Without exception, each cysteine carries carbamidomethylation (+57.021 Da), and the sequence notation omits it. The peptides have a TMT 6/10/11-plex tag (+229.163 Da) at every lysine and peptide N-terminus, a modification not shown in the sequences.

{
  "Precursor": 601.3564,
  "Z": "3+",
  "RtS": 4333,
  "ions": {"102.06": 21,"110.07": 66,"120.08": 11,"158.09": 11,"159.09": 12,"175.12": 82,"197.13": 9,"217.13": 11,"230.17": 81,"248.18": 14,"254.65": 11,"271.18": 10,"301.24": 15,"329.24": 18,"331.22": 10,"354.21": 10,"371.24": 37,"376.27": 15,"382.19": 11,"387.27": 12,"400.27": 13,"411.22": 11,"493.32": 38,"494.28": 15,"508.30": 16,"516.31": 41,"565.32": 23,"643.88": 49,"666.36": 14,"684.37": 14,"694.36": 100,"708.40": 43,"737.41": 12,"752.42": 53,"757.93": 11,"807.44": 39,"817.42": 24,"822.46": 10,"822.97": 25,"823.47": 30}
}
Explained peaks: 175.12 (y1 +R), 387.27 (y3 +VI), 516.31 (y4 +E), 817.42 (y6 +WD), 737.41 (y10²⁺), 329.24 (b1 +V), 400.27 (b2 +A), 493.32 (b5²⁺ +LKD), 643.88 (b7²⁺ +WD), 708.40 (b8²⁺ +E), 757.93 (b9²⁺ +V), 158.09 (y1-NH3), 271.18 (y2-NH3), 301.24 (a1), 102.06 (E immonium), 159.09 (W immonium), 230.17 (tag ion)
Top candidate: VALKDWDEVIR
P(correct): 99%
Other candidates: none found
Formula: C77[13C]8H138N18[15N]2O22
Error: -1.7 ppm
Matched intensity: 47%
Cleavages seen: 7 of 10
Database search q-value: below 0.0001
Source protein: snRNA-activating protein complex subunit 1 (Snapc1, Q8K0S9)
Position in protein: 118-128
Taxon: Mus musculus
Measured neutral mass: 1801.047 Da

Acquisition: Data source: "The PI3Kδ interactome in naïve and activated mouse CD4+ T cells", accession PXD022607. Biological source: Mus musculus. Conditions of this sample: material: CD4+ T cell blasts; extract: streptavidin affinity purification; mixed: p110δ-AviTag vs control pull-down, unstimulated vs TCR-stimulated. The peptides result from digestion with trypsin. The spectra come from Q Exactive Plus, and fragmentation was by HCD.